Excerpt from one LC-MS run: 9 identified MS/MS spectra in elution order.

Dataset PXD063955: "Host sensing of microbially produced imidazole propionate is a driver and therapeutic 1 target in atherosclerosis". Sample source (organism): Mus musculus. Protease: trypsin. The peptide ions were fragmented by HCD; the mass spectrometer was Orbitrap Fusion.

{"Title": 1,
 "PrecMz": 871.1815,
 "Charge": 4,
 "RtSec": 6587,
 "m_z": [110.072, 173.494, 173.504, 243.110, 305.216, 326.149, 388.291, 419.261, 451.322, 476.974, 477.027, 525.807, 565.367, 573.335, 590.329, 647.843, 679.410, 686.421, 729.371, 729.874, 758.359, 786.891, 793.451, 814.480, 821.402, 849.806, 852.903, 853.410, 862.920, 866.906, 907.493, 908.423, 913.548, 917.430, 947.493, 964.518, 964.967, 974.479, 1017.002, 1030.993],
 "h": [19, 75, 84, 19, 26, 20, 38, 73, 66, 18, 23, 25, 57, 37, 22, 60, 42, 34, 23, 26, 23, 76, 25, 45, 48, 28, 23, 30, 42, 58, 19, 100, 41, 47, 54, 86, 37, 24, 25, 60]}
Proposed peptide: [+304.2071]-NPGIQVHEDYDC[+57.0215]TLNQTNIGNNNNK[+304.2071] via the M+1 peak [high]; alternatively [+304.2071]-NPGIQVHEDYDC[+57.0215]TLNQTN[+0.9840]IGNNNNK[+304.2071] [very low]
Elemental formula: C133[13C]14H232N40[15N]4O51S | Intensity explained: 70% | Cleavages seen: 19 of 24 | Observed mass: 3480.697 Da (M+1 peak) | Order not shown by the fragments: P2-G3, L14-N15, Q16-I19
Annotation for the first candidate: {"imm(H)": 110.072, "int(NQ)": 243.110, "cleaved tag": 305.216, "b1": 419.261, "y1": 451.322, "b7(2+)": 525.807, "y2": 565.367, "b3": 573.335, "b8(2+)": 590.329, "b9(2+)": 647.843, "y3": 679.410, "b4": 686.421, "b10(2+)": 729.371, "b10(2+) isotope": 729.874, "b11(2+)": 786.891, "y4": 793.451, "b5": 814.480, "b12(2+)": 866.906, "y5": 907.493, "b13-H2O(2+)": 908.423, "b6": 913.548, "b13(2+)": 917.430, "y6-NH3": 947.493, "y6": 964.518, "b14-H2O(2+)": 964.967, "b15(2+)": 1030.993}

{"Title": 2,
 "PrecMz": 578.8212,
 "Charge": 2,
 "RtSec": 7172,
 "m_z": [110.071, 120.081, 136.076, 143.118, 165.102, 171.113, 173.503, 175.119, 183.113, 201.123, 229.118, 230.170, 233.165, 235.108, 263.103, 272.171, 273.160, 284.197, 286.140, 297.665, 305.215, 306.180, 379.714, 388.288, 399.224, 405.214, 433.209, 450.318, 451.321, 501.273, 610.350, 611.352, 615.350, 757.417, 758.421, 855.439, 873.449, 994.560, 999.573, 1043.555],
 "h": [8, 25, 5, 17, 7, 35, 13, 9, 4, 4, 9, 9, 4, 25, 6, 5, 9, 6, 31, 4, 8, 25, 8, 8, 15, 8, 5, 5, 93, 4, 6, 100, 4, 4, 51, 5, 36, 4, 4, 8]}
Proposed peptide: IGLDFC[+57.0215]K[+304.2071] [very high]
Elemental formula: C46[13C]7H86N10[15N]2O14S | Intensity explained: 76% | Cleavages seen: 6 of 6 | Observed mass: 1155.628 Da | Order not shown by the fragments: none
Annotation: {"imm(F)": 120.081, "a2": 143.118, "b2": 171.113, "int(LD-CO)": 201.123, "int(LD)": 229.118, "int(DF-CO)": 235.108, "int(DF)": 263.103, "b3": 284.197, "int(GLD)": 286.140, "cleaved tag": 305.215, "b4": 399.224, "int(GLDF)": 433.209, "y1": 451.321, "y2": 611.352, "y3": 758.421, "y4-H2O": 855.439, "y4": 873.449, "y6": 1043.555}

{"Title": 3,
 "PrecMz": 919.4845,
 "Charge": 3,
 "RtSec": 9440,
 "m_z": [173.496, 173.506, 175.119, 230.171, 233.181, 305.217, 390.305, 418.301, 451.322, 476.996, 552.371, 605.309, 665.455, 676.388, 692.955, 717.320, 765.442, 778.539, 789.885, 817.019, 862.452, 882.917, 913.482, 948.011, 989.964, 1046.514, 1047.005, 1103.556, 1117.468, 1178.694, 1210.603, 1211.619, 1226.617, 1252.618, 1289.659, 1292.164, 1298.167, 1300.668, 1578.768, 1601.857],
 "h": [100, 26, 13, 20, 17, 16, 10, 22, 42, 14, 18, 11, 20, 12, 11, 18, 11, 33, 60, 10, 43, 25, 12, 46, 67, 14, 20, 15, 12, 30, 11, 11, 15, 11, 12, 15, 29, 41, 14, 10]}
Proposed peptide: [+304.2071]-IEEAN[+0.9840]GRETTGDGEVDLLTK[+304.2071] [high]
Elemental formula: C104[13C]14H196N26[15N]4O44 | Intensity explained: 52% | Cleavages seen: 9 of 19 | Observed mass: 2755.432 Da | Order not shown by the fragments: A4-N5, G6-D12, G13-E14, V15-D16
Annotation: {"cleaved tag": 305.217, "a1": 390.305, "b1": 418.301, "y1": 451.322, "y2": 552.371, "y3": 665.455, "b3": 676.388, "y4": 778.539, "b12(2+)": 789.885, "b5": 862.452, "b14(2+)": 882.917, "precursor-H2O(3+)": 913.482, "y15(2+)": 948.011, "b16(2+)": 989.964, "b17(2+)": 1046.514, "y8": 1178.694, "b12": 1578.768}

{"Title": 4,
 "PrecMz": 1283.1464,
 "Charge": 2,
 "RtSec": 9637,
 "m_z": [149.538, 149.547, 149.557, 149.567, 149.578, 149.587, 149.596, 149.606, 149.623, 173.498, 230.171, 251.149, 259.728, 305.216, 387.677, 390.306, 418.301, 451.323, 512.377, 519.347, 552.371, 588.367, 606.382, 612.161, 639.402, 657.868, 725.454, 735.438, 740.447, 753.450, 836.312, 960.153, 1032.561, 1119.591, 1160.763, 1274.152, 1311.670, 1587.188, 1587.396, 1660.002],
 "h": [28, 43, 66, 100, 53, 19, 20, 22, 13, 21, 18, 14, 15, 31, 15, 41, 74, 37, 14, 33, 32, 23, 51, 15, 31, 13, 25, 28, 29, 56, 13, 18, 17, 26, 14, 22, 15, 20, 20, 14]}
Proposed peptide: [+304.2071]-ITSFPESESYSYETSTK[+304.2071] via the M+1 peak [very high]
Elemental formula: C102[13C]14H176N20[15N]4O40 | Intensity explained: 48% | Cleavages seen: 10 of 16 | Observed mass: 2564.278 Da (M+1 peak) | Order not shown by the fragments: P5-Y10, Y12-E13
Annotation: {"cleaved tag": 305.216, "a1": 390.306, "b1": 418.301, "y1": 451.323, "b2": 519.347, "y2": 552.371, "b3-H2O": 588.367, "b3": 606.382, "y3": 639.402, "a4": 725.454, "b4-H2O": 735.438, "y4": 740.447, "b4": 753.450, "y6": 1032.561, "y7": 1119.591, "precursor-NH3(2+)": 1274.152}

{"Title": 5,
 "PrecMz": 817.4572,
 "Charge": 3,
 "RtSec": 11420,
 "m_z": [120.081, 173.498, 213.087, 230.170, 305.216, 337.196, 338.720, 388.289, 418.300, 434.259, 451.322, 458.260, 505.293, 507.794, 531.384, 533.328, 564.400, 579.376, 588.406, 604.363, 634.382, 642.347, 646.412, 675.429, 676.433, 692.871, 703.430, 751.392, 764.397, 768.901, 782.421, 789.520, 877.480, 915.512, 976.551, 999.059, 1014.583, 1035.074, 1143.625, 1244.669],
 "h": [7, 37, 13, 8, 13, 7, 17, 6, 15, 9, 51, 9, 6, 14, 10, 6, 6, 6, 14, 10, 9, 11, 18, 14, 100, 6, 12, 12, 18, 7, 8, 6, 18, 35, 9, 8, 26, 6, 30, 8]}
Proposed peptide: [+304.2071]-LLN[+0.9840]GPDVETGTSTAIPQK[+304.2071] [very high]
Elemental formula: C95[13C]14H182N22[15N]4O36 | Intensity explained: 58% | Cleavages seen: 12 of 17 | Observed mass: 2449.350 Da | Order not shown by the fragments: P5-D6, G10-A14
Annotation: {"int(PD)": 213.087, "cleaved tag": 305.216, "y3(2+)": 338.720, "b1": 418.300, "y1": 451.322, "b2": 531.384, "y2": 579.376, "b3": 646.412, "y3": 676.433, "b4": 703.430, "y4": 789.520, "b6": 915.512, "b7": 1014.583, "b8": 1143.625, "b9": 1244.669}

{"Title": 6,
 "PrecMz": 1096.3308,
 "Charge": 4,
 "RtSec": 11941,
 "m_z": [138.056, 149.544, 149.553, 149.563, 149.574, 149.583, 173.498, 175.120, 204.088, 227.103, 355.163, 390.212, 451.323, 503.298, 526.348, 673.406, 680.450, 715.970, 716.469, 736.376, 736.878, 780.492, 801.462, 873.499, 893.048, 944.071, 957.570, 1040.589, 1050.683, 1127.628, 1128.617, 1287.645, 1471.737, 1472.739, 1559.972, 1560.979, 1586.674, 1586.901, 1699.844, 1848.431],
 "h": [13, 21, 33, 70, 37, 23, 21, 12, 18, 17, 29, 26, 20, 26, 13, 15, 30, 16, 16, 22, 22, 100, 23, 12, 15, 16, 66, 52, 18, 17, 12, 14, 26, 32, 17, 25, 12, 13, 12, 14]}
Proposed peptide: [+304.2071]-ALEK[+304.2071]PVLAEPQEPAASVDTAGPEPSC[+57.0215]SPAAGAAVLSQR via the M+2 peak [high]
Elemental formula: C177[13C]14H313N47[15N]4O63S | Intensity explained: 64% | Cleavages seen: 15 of 37 | Observed mass: 4381.294 Da (M+2 peak) | Order not shown by the fragments: A1-K4, P5-L7, P10-Q11, P13-E23, P24-S25, P28-A30, G31-A32, A33-V34, S36-Q37
Annotation: {"y1": 175.120, "int(EP)": 227.103, "int(EPQ)": 355.163, "y3": 390.212, "y4": 503.298, "y6": 673.406, "b7(2+)": 680.450, "b8(2+)": 715.970, "b8(2+) isotope": 716.469, "y15(2+)": 736.376, "y15(2+) isotope": 736.878, "b9(2+)": 780.492, "y8": 801.462, "b11(2+)": 893.048, "b12(2+)": 957.570, "y11": 1040.589, "b4": 1050.683, "y12": 1127.628, "y13": 1287.645, "y15": 1471.737, "y15 isotope": 1472.739, "b9": 1559.972, "b9 isotope": 1560.979}

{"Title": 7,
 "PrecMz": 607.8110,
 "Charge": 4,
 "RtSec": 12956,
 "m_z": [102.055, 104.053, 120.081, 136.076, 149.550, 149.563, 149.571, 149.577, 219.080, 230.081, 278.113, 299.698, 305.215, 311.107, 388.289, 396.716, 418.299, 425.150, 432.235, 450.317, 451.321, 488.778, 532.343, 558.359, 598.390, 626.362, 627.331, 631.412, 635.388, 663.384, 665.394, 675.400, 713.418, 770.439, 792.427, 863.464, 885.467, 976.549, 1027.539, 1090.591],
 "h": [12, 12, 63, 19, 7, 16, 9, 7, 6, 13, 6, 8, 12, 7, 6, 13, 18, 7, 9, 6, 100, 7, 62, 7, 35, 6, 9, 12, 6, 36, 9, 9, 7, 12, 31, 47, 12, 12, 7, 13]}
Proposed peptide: [+304.2071]-LNMEAINYM[+15.9949]AADGDFK[+304.2071] via the M+1 peak [very high]
Elemental formula: C94[13C]14H169N21[15N]4O33S2 | Intensity explained: 79% | Cleavages seen: 13 of 15 | Observed mass: 2427.215 Da (M+1 peak) | Order not shown by the fragments: Y8-M9
Annotation: {"imm(E)": 102.055, "imm(M)": 104.053, "imm(F)": 120.081, "imm(Y)": 136.076, "int(M[+15.9949]A)": 219.080, "int(NY)": 278.113, "y2(2+)": 299.698, "cleaved tag": 305.215, "int(YM[+15.9949])": 311.107, "b1": 418.299, "int(NYM[+15.9949])": 425.150, "y1": 451.321, "b2": 532.343, "y2": 598.390, "a3": 635.388, "b3": 663.384, "y3": 713.418, "y4": 770.439, "b4": 792.427, "b5": 863.464, "y5": 885.467, "b6": 976.549, "y7": 1027.539, "b7": 1090.591}

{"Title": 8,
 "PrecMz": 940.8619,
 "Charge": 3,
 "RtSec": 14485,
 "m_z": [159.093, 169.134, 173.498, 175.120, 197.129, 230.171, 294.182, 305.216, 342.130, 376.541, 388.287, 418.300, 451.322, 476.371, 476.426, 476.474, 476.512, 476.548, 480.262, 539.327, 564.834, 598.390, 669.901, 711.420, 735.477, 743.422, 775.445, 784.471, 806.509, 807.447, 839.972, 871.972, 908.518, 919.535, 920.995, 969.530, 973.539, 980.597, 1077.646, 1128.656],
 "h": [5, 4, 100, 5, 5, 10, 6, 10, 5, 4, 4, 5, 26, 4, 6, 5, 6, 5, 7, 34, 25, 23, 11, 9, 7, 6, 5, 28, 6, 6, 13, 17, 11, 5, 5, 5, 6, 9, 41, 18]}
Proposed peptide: [+304.2071]-EFK[+304.2071]DPLM[+15.9949]QEPPVWFK[+304.2071] via the M+1 peak [very high]
Elemental formula: C115[13C]21H206N22[15N]6O33S | Intensity explained: 55% | Cleavages seen: 9 of 14 | Observed mass: 2819.564 Da (M+1 peak) | Order not shown by the fragments: E1-D4, P5-L6, P11-V12
Annotation: {"imm(W)": 159.093, "int(PV-CO)": 169.134, "int(PV)": 197.129, "int(PPV)": 294.182, "cleaved tag": 305.216, "y1": 451.322, "int(PPVW)": 480.262, "y6(2+)": 539.327, "b4(2+)": 564.834, "y2": 598.390, "b6(2+)": 669.901, "b7(2+)": 743.422, "y3": 784.471, "b8(2+)": 807.447, "b9(2+)": 871.972, "y5": 980.597, "y6": 1077.646, "b4": 1128.656}

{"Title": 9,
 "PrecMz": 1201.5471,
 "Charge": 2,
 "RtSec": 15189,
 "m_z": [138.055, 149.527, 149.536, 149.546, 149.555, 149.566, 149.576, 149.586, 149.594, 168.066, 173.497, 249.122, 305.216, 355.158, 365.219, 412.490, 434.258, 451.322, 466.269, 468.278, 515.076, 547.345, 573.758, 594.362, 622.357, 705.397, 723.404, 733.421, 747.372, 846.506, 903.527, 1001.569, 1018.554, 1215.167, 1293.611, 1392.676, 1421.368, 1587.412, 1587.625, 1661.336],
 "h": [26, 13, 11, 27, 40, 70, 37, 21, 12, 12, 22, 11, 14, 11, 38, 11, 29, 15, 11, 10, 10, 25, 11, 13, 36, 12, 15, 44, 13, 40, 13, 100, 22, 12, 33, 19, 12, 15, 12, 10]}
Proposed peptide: [+304.2071]-ELWLGDC[+57.0215]DVTNSGC[+57.0215]SSLAN [high]
Elemental formula: C93[13C]7H157N25[15N]2O37S2 | Intensity explained: 26% | Cleavages seen: 8 of 18 | Observed mass: 2401.080 Da | Order not shown by the fragments: C7-D8, T10-N19
Annotation: {"cleaved tag": 305.216, "b1": 434.258, "b2": 547.345, "b3": 733.421, "b4": 846.506, "b5": 903.527, "b6": 1018.554, "b8": 1293.611, "b9": 1392.676}